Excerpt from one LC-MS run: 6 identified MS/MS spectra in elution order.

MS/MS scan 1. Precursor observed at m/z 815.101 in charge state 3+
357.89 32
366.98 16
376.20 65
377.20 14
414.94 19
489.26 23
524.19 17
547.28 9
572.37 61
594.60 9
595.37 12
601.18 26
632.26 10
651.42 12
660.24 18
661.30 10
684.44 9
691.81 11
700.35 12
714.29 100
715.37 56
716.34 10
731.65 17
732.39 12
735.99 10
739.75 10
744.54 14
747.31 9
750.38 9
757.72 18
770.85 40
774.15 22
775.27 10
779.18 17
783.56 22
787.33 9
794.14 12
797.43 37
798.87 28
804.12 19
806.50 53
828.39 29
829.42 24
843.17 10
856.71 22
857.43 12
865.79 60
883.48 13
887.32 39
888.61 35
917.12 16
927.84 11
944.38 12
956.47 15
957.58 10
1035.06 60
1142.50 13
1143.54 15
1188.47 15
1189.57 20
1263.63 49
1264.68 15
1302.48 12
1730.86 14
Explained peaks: 376.20 -> y1, 489.26 -> y2, 714.29 -> y4, 357.89 -> y4++, 828.39 -> y5, 414.94 -> y5++, 956.47 -> y6, 1142.50 -> y8, 750.38 -> y11++, 779.18 -> y12++, 547.28 -> b3, 660.24 -> b4, 774.15 -> b5, 887.32 -> b6, 944.38 -> b7, 1188.47 -> b9, 594.60 -> b9++, 651.42 -> b10++, 744.54 -> b12++, 865.79 -> b14++, 883.48 -> y14-H2O++, 632.26 -> a4, 377.20 -> y1 isotope, 661.30 -> b4 isotope, 715.37 -> y4 isotope, 775.27 -> b5 isotope, 957.58 -> y6 isotope
Rank 1: (tmt)-DMALNIGN(deam)EIDAQNPQIK(tmt)
Match probability: 85%
Other possibilities: (tmt)-DMALN(deam)IGNEIDAQNPQIK(tmt) [5%]
The site of the modification is ambiguous.
Monoisotopic mass: 2442.2830 Da
Residues whose order the peaks leave open: D1-A3, N8-E9, D11-A12, P15-Q16

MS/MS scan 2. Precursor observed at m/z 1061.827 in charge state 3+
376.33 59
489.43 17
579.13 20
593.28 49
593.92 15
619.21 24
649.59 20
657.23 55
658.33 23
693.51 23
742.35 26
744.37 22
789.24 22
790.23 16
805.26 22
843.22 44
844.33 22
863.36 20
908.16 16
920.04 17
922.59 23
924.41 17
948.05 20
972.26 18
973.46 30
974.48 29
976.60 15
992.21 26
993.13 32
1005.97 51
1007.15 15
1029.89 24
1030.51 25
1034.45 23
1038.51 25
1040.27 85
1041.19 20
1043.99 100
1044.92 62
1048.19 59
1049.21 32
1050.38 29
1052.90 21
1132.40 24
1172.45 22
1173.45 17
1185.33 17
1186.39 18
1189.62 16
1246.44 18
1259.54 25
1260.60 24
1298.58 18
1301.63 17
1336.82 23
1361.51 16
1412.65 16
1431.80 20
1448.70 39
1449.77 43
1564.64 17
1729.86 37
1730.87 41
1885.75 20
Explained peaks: 579.13 -> y4, 742.35 -> y5, 843.22 -> y6, 972.26 -> y7, 1172.45 -> y9, 1449.77 -> y11, 1132.40 -> y18++, 1189.62 -> y19++, 619.21 -> b3, 805.26 -> b5, 1048.19 -> b7, 1185.33 -> b8, 593.28 -> b8++, 1298.58 -> b9, 693.51 -> b10++, 924.41 -> b14++, 1005.97 -> b15++, 1030.51 -> b7-H2O, 844.33 -> y6 isotope, 1049.21 -> b7 isotope, 1173.45 -> y9 isotope
Rank 1: (tmt)-LFEGENEHLSSM(ox)NNYLSETYQEFR picked at isotope +1
Match probability: 99%
Monoisotopic mass: 3181.4501 Da
Residues whose order the peaks leave open: L1-E3, G4-E5, S11-N13, L16-S17, Q21-R24

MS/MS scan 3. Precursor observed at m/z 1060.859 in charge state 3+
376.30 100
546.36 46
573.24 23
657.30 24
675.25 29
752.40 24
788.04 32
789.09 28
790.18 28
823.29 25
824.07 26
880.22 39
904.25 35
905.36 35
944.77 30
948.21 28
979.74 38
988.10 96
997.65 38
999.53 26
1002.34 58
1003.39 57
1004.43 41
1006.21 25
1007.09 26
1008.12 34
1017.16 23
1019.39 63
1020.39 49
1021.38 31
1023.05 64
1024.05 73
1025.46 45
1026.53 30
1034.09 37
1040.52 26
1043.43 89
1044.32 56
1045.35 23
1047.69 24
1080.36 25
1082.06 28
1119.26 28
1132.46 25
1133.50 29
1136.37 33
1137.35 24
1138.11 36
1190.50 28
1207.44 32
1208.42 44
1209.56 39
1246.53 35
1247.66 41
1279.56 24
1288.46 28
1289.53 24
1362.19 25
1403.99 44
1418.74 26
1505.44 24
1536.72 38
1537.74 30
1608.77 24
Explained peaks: 376.30 -> y1, 546.36 -> y3, 675.25 -> y4, 790.18 -> y5, 904.25 -> y6, 1019.39 -> y7, 1132.46 -> y8, 1246.53 -> y9, 752.40 -> y11++, 788.04 -> y12++, 823.29 -> y13++, 880.22 -> y14++, 1023.05 -> y17++, 1136.37 -> b10, 1207.44 -> b11, 1025.46 -> b19++, 657.30 -> y4-H2O, 1006.21 -> b9-NH3, 1119.26 -> b10-NH3, 1190.50 -> b11-NH3, 1020.39 -> y7 isotope, 1137.35 -> b10 isotope
Rank 1: SC(cam)VLFNC(cam)AALASQIAAEQNLDNDEGLK(tmt)
Match probability: 99%
Monoisotopic mass: 3179.5430 Da
Residues whose order the peaks leave open: S1-L10, S12-Q13, E17-Q18, G25-L26

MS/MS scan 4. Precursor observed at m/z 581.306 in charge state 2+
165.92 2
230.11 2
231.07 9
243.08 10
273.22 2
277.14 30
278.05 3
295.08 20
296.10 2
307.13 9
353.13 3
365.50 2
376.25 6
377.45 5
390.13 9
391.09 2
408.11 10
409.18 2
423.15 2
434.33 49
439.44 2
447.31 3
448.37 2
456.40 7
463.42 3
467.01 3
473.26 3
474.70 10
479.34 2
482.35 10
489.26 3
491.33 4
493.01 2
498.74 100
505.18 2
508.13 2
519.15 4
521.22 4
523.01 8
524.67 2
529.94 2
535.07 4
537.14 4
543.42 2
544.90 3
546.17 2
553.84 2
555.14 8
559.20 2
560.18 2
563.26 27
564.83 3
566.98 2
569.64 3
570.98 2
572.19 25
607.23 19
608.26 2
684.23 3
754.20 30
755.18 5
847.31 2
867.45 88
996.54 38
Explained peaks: 165.92 -> y1, 295.08 -> y2, 408.11 -> y3, 555.14 -> y4, 508.13 -> b2, 607.23 -> b3, 754.20 -> b4, 867.45 -> b5, 996.54 -> b6, 390.13 -> y3-H2O, 537.14 -> y4-H2O, 572.19 -> p-H2O++, 391.09 -> y3-H2O isotope, 409.18 -> y3 isotope, 608.26 -> b3 isotope, 755.18 -> b4 isotope
Rank 1: (tmt)-DYVFIEF
Match probability: 99%
Monoisotopic mass: 1160.5957 Da
Peptide ends: one end was not made by the enzyme
Residues whose order the peaks leave open: D1-Y2

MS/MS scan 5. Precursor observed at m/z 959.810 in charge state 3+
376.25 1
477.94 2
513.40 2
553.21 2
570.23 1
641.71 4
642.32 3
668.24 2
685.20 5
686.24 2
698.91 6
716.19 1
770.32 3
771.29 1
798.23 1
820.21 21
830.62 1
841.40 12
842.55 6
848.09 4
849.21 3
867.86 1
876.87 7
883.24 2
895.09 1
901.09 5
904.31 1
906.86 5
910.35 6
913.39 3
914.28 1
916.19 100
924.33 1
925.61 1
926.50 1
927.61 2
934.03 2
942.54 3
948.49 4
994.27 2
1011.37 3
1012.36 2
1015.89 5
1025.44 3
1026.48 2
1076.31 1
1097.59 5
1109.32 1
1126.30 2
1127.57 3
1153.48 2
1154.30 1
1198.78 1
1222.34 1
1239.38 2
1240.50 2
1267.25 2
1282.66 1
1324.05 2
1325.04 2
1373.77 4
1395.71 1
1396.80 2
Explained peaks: 685.20 -> y6, 1011.37 -> y8, 1126.30 -> y9, 770.32 -> b5, 841.40 -> b6, 1025.44 -> b8, 1395.71 -> b11, 820.21 -> b13++, 934.03 -> b15++, 1324.05 -> b21++, 686.24 -> y6 isotope, 771.29 -> b5 isotope, 842.55 -> b6 isotope, 1012.36 -> y8 isotope, 1026.48 -> b8 isotope
Rank 1: (tmt)-VEQIAAIAQELNELDYYDSHNVN
Match probability: 90%
Monoisotopic mass: 2876.4031 Da
Peptide ends: one end was not made by the enzyme
Residues whose order the peaks leave open: V1-A5, I7-A8, Q9-L11, N12-E13, D18-N21, V22-N23

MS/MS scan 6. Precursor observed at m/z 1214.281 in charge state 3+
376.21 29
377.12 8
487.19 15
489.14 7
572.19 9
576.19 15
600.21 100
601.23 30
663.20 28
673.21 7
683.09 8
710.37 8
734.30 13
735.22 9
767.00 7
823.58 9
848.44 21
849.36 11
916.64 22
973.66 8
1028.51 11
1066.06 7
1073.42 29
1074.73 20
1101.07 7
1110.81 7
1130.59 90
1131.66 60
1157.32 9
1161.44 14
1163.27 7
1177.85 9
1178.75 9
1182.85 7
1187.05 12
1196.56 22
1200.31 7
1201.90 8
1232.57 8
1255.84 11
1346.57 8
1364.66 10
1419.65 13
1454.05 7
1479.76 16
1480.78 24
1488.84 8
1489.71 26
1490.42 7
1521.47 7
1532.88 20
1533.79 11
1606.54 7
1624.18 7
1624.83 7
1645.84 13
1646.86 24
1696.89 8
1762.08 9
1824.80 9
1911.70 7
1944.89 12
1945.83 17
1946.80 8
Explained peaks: 376.21 -> y1, 576.19 -> y3, 663.20 -> y4, 734.30 -> y5, 848.44 -> y6, 1073.42 -> y8, 1130.59 -> y9, 1364.66 -> y11, 683.09 -> y11++, 1479.76 -> y12, 487.19 -> b2, 600.21 -> b3, 1028.51 -> b7, 1157.32 -> b8, 1419.65 -> b10, 710.37 -> b10++, 767.00 -> b11++, 1645.84 -> b12, 823.58 -> b12++, 916.64 -> b14++, 1944.89 -> b15, 1255.84 -> b20++, 1454.05 -> b24++, 1532.88 -> b26++, 1346.57 -> y11-H2O, 572.19 -> a3, 377.12 -> y1 isotope, 601.23 -> b3 isotope, 849.36 -> y6 isotope, 1131.66 -> y9 isotope, 1945.83 -> b15 isotope
Rank 1: (tmt)-EQLPPM(ox)SEDFLLDALSEDFSGPQNASSLK(tmt) picked at isotope +1
Match probability: 90%
Monoisotopic mass: 3638.8068 Da
Residues whose order the peaks leave open: E1-Q2, P4-S7, D9-F10, D13-A14, S16-E17, F19-S20, P22-Q23, S27-L28

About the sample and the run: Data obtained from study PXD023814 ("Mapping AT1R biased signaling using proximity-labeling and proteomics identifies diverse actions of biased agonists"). The sample under study is from Homo sapiens. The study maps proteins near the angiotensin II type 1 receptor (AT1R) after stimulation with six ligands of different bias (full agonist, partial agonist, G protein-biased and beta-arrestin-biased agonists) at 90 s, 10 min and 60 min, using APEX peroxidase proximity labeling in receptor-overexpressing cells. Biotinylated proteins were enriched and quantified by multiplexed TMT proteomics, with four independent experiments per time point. Sample conditions: material: cells (streptavidin-enriched proximity-labeled proteins); genotype: doxycycline-inducible AT1R-APEX overexpression; extract: biotin-streptavidin enrichment; method: TMT multiplexed labeling, Orbitrap. The peptides result from digestion with trypsin. The technique used to fragment the peptides was CID. Fragment m/z values are accurate only to about 0.5.